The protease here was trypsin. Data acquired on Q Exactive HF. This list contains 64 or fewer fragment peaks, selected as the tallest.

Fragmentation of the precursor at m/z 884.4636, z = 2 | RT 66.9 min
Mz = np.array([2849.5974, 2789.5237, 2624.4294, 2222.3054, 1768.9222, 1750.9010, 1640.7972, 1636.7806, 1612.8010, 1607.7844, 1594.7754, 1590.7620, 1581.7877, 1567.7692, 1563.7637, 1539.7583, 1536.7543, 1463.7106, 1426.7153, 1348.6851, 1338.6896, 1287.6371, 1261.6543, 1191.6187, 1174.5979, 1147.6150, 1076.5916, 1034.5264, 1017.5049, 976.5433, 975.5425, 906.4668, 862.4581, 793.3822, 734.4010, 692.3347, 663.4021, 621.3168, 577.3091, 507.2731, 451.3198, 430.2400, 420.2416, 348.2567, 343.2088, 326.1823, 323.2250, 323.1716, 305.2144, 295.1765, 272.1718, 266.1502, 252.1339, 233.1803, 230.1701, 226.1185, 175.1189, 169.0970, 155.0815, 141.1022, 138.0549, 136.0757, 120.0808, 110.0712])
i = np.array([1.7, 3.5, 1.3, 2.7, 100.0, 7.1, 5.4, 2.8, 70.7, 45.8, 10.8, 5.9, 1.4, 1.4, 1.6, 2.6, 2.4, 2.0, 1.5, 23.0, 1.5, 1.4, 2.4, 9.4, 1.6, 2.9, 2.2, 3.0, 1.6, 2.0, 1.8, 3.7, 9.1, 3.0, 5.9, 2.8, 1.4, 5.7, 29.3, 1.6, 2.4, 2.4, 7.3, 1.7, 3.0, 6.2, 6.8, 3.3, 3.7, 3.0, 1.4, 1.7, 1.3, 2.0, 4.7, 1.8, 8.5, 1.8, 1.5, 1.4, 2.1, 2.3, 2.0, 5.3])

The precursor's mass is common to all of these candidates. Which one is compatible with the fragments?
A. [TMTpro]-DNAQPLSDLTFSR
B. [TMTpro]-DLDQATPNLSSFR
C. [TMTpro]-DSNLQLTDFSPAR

Answer C: [TMTpro]-DSNLQLTDFSPAR. b and y ions matched: 3 for A, 3 for B and 20 for C.

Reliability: 0.99
Explained peaks:
120.08 F immonium
175.12 y1
305.21 tag ion
326.18 y3-NH3
343.21 y3
420.24 b1
430.24 y4
507.27 b2
577.31 y5
621.32 b3
692.33 y6
734.40 b4
793.38 y7
862.46 b5
906.47 y8
975.54 b6
976.54 b6 isotope
1017.50 y9-NH3
1034.53 y9
1076.59 b7
1147.62 y10
1174.60 b8-NH3
1191.62 b8
1261.65 y11
1338.69 b9
1348.69 y12